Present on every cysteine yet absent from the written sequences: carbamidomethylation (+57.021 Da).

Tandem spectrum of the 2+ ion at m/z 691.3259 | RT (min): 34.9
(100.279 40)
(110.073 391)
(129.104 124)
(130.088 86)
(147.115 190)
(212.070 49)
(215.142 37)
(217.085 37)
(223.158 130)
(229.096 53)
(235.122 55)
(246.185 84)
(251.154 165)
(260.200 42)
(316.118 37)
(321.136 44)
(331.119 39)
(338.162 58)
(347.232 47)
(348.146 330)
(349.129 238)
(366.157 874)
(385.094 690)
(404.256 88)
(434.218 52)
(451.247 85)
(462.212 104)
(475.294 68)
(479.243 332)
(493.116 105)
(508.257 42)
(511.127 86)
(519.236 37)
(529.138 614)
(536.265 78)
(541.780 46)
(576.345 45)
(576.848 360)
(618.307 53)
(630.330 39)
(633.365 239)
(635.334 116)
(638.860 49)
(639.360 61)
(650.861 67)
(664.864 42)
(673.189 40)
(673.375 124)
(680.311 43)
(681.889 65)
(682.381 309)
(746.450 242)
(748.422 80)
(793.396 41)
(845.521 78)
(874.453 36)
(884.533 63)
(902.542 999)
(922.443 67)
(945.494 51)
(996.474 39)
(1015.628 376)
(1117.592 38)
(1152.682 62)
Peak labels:
680.311  y6
793.396  y7
922.443  y8
217.085  b2
Top hit: TDGSVEIVM(ox)DGSR (strong, 90%)
Molecular formula: C54H92N16O24S
Mass error: +13.1 ppm
Bonds covered: 4 of 12
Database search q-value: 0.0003

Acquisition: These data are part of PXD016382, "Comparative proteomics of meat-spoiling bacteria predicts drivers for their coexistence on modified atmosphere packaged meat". Sample conditions: material: bacterial cells; medium: meat simulation medium; time: exponential growth phase. Protease: trypsin. MS instrument: Q Exactive HF-X | fragmentation: HCD.